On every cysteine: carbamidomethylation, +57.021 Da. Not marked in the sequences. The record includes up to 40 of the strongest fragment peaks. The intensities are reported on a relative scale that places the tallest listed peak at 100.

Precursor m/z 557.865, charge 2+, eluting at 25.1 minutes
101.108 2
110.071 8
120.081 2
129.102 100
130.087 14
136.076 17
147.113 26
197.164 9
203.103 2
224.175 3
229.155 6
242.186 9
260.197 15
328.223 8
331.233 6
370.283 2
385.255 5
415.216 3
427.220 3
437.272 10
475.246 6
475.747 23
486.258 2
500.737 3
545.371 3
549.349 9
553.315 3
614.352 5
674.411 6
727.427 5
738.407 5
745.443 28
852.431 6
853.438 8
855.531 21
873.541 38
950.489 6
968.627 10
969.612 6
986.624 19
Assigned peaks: 101.108 [a_1], 129.102 [y_1-H2O], 130.087 [y_1-NH3], 147.113 [y_1], 224.175 [b_2-H2O], 242.186 [b_2], 260.197 [y_2], 331.233 [y_3], 370.283 [b_3], 415.216 [internal AETL], 437.272 [y_8++], 545.371 [y_5], 549.349 [p-NH3++], 674.411 [y_6], 727.427 [y_7-H2O], 745.443 [y_7], 855.531 [b_8], 873.541 [y_8], 968.627 [b_9], 969.612 [y_9-NH3], 986.624 [y_9]
Assignment: KLKAETLALK
Certainty: high, 99%
Molecular formula: C51H95N13O14
Calculated monoisotopic mass: 1113.7121 Da
Intensity explained: 73%
Backbone bonds with an ion: 8 of 9
Protein: UDP-glucuronosyltransferase 3A2 (UGT3A2, Q3SY77)
Location: 414-423
Species: Homo sapiens
Order taken from the database: T6-L7

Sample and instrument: Organism of origin: Homo sapiens. Sample conditions: strain: SUP-B15; material: cells; extract: HLA class I bound peptides (immunoprecipitation); method: Q Exactive. Dissociation method: HCD.